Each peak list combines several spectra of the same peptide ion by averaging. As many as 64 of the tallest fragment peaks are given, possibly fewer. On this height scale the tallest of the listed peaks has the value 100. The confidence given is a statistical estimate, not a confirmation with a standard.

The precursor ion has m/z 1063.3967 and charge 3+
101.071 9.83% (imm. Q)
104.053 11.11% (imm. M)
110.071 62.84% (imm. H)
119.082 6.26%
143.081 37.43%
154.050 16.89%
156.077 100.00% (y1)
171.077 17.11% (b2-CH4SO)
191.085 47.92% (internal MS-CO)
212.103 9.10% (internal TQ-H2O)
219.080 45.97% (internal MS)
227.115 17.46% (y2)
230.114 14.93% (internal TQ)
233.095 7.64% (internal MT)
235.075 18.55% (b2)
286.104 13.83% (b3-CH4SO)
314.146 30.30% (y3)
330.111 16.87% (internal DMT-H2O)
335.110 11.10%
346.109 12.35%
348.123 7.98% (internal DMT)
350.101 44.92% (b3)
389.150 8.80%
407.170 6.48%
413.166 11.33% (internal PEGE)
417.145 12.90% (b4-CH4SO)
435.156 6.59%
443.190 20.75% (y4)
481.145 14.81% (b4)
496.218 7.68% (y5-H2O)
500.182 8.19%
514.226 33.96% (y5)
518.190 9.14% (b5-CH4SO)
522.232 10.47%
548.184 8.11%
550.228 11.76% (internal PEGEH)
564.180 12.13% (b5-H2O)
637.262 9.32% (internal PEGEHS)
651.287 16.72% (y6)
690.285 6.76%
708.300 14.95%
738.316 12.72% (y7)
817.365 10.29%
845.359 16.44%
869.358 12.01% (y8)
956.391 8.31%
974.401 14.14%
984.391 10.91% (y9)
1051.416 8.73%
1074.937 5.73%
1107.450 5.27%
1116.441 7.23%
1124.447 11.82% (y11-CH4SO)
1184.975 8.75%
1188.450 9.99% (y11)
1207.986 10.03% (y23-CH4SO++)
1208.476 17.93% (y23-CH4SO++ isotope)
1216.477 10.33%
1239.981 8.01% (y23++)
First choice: SM[+15.9949]DMTQPEGEHSAHEGMEGM[+15.9949]DMSHAESAH, leaning, 80% / SM[+15.9949]DMTQPEGEHSAHEGM[+15.9949]EGMDMSHAESAH, doubtful, 15%
Source protein: Cytochrome bo(3) ubiquinol oxidase subunit 2 (cyoA, P0ABJ1)

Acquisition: The sample derives from Escherichia coli. MS/MS fragmentation: HCD.